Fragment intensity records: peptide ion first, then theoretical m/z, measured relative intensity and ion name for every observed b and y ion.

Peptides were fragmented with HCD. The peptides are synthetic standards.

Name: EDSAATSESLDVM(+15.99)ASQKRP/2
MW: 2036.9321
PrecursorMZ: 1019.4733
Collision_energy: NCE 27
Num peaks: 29
272.172 325 y(2)
332.109 96 b(3)
400.267 146 y(3)
403.146 151 b(4)
474.183 274 b(5)
528.325 107 y(4)
575.231 173 b(6)
615.357 209 y(5)
662.263 82 b(7)
686.394 205 y(6)
732.362 144 y(13)++
782.885 573 y(14)++
791.305 145 b(8)
818.404 367 y(15)++
833.430 377 y(7)
853.923 224 y(16)++
897.439 999 y(17)++
932.498 674 y(8)
954.952 141 y(18)++
961.942 727 b(18)++
1047.525 556 y(9)
1106.448 194 b(11)
1160.609 254 y(10)
1205.517 74 b(12)
1247.641 557 y(11)
1376.684 236 y(12)
1463.716 385 y(13)
1564.764 283 y(14)
1635.801 104 y(15)

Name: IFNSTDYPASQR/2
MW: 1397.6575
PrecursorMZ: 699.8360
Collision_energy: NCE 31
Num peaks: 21
175.119 93 y(1)
261.160 396 b(2)
303.178 38 y(2)
361.185 16 y(6)++
375.203 124 b(3)
390.210 78 y(3)
461.247 66 y(4)
462.235 40 b(4)
469.222 10 y(8)++
558.299 999 y(5)
569.760 5 y(10)++
643.294 11 y(11)++
678.309 28 b(6)
721.363 862 y(6)
836.390 481 y(7)
841.373 6 b(7)
937.437 425 y(8)
938.425 86 b(8)
1024.469 519 y(9)
1138.512 824 y(10)
1285.581 112 y(11)

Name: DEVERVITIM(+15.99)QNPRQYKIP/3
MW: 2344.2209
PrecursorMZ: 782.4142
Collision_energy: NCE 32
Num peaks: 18
116.071 999 y(1)
229.155 239 y(2)
245.077 144 b(2)
344.145 29 b(3)
364.682 26 b(6)++
471.748 66 b(8)++
629.289 42 b(5)
728.357 63 b(6)
841.441 159 b(7)
849.436 47 b(14)++
913.465 105 b(15)++
942.489 154 b(8)
994.997 153 b(16)++
1055.573 113 b(9)
1059.044 473 b(17)++
1115.586 96 b(18)++
1115.604 96 y(18)++
1202.609 37 b(10)

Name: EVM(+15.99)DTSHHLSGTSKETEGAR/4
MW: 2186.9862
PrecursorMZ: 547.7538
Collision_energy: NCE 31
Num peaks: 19
175.119 134 y(1)
229.118 108 b(2)
303.178 201 y(3)
432.220 153 y(4)
439.222 64 y(8)++
458.232 115 y(13)+++
489.746 98 y(9)++
503.918 105 y(14)+++
518.257 185 y(10)++
532.929 416 y(15)+++
533.268 781 y(5)
561.773 590 y(11)++
566.612 357 y(16)+++
604.954 999 y(17)+++
618.315 262 y(12)++
648.286 249 b(18)+++
653.966 878 y(18)+++
662.310 395 y(6)
686.844 247 y(13)++

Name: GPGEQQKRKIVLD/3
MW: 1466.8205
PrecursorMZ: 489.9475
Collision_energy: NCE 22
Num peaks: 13
134.045 96 y(1)
155.081 159 b(2)
212.103 28 b(3)
247.129 90 y(2)
341.146 35 b(4)
346.197 9 y(3)
500.319 25 y(8)++
564.348 110 y(9)++
611.357 203 b(11)++
628.870 68 y(10)++
657.380 999 y(11)++
667.899 232 b(12)++
705.907 10 y(12)++

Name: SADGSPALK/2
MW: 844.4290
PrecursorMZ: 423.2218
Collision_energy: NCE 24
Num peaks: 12
147.113 52 y(1)
159.076 395 b(2)
260.197 21 y(2)
274.103 72 b(3)
331.125 9 b(4)
344.187 3 y(7)++
379.706 18 y(8)++
428.287 108 y(4)
515.319 33 y(5)
572.340 253 y(6)
687.367 999 y(7)
758.404 65 y(8)

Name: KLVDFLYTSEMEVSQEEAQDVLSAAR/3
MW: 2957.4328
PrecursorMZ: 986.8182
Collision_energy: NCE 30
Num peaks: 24
175.119 294 y(1)
246.156 263 y(2)
317.193 296 y(3)
341.255 90 b(3)
404.225 891 y(4)
517.309 633 y(5)
616.378 304 y(6)
716.434 384 b(6)
728.855 120 b(12)++
731.405 699 y(7)
816.397 60 y(15)++
859.463 717 y(8)
879.497 345 b(7)
930.500 999 y(9)
950.456 124 b(16)++
980.545 257 b(8)
1059.543 799 y(10)
1188.585 717 y(11)
1196.620 364 b(10)
1316.644 274 y(12)
1327.660 248 b(11)
1403.676 589 y(13)
1456.703 426 b(12)
1555.771 291 b(13)

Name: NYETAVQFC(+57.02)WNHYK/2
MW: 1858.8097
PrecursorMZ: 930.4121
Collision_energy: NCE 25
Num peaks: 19
278.114 412 b(2)
310.176 141 y(2)
407.156 236 b(3)
447.235 135 y(3)
508.204 130 b(4)
561.278 153 y(4)
579.241 258 b(5)
678.309 241 b(6)
727.338 219 y(11)++
791.859 313 y(12)++
806.368 114 b(7)
907.388 333 y(6)
953.436 128 b(8)
1054.456 528 y(7)
1182.515 999 y(8)
1281.583 655 y(9)
1352.620 341 y(10)
1453.668 434 y(11)
1582.711 204 y(12)

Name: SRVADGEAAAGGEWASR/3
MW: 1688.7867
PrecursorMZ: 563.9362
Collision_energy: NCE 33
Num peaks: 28
172.108 5 b(3)++
175.119 109 y(1)
244.140 28 b(2)
260.137 19 y(4)++
262.151 84 y(2)
333.188 137 y(3)
358.172 67 b(7)++
381.680 7 y(7)++
393.691 138 b(8)++
414.246 33 b(4)
429.209 72 b(9)++
464.728 9 b(10)++
519.267 308 y(4)
529.273 167 b(5)
586.294 84 b(6)
648.310 75 y(5)
705.331 290 y(6)
715.337 588 b(7)
762.353 999 y(7)
786.374 601 b(8)
833.390 470 y(8)
857.411 338 b(9)
904.427 134 y(9)
928.448 47 b(10)
975.464 24 y(10)
985.470 27 b(11)
1042.491 12 b(12)
1171.534 32 b(13)

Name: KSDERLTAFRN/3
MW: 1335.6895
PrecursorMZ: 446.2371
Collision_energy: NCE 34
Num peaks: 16
133.061 29 y(1)
216.134 4 b(2)
289.162 8 y(2)
308.656 6 b(5)++
331.161 27 b(3)
436.230 31 y(3)
439.254 64 y(7)++
451.241 3 b(8)++
460.204 5 b(4)
503.775 627 y(8)++
507.267 50 y(4)
524.775 8 b(9)++
561.289 145 y(9)++
604.805 999 y(10)++
608.315 61 y(5)
721.399 38 y(6)

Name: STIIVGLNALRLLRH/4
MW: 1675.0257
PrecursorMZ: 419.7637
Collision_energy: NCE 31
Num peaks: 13
156.077 338 y(1)
189.087 134 b(2)
302.171 224 b(3)
404.269 46 y(6)++
415.255 150 b(4)
439.788 223 y(7)++
496.809 843 y(8)++
514.324 61 b(5)
553.351 201 y(9)++
571.345 42 b(6)
581.862 999 y(10)++
631.396 528 y(11)++
687.938 116 y(12)++

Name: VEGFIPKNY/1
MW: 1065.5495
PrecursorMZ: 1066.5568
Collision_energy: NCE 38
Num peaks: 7
182.081 42 y(1)
229.118 680 b(2)
286.140 999 b(3)
296.124 215 y(2)
424.219 229 y(3)
433.208 97 b(4)
521.272 334 y(4)

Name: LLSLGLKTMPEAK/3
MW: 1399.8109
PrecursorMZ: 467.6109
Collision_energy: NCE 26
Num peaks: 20
147.113 40 y(1)
218.150 132 y(2)
222.626 6 y(4)++
227.175 102 b(2)
314.207 17 b(3)
347.193 2 y(3)
402.718 14 y(7)++
444.245 75 y(4)
459.260 8 y(8)++
484.313 6 b(5)
487.771 108 y(9)++
544.313 75 y(10)++
575.286 23 y(5)
587.829 999 y(11)++
644.371 431 y(12)++
676.333 76 y(6)
804.428 54 y(7)
917.512 7 y(8)
974.534 40 y(9)
1087.618 2 y(10)